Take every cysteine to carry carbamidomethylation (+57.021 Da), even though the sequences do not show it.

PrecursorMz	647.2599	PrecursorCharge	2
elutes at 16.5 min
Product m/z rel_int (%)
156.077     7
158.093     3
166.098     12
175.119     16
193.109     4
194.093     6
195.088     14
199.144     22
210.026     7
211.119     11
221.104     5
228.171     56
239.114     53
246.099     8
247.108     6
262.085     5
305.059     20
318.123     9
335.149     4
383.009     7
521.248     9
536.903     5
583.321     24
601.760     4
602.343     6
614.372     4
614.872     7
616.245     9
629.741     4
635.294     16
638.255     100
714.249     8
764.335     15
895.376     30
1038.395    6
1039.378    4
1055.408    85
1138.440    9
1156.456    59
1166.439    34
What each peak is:
- 175.119: y1 +R
- 335.149: y2 +C
- 521.248: y4 +SV
- 635.294: y5 +N
- 764.335: y6 +E
- 895.376: y7 +M
- 1055.408: y8 +C
- 1156.456: y9 +T
- 239.114: b2 +HT
- 158.093: y1-17
- 318.123: y2-17
- 1138.440: y9-18
- 221.104: b2-18
- 211.119: a2
- 638.255: p-18^2+
- 262.085: int. TC
Rank 1: HTCMENSVCR
Confidence: near certain
Mods: only the fixed ones; Molecular formula: C48H80N18O18S3; Monoisotopic mass: 1292.5060 Da; Error: -0.6 ppm; Backbone bonds with an ion: 8 of 9; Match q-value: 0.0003; From protein: Protein kinase C-binding protein NELL2 (Nell2, Q61220); Species: Mus musculus; Neutral mass: 1292.505 Da

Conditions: Biological source: Mus musculus. Experimental condition: material: cerebrospinal fluid. Digest: trypsin. The measurements used Q Exactive HF as the mass spectrometer and HCD for fragmentation.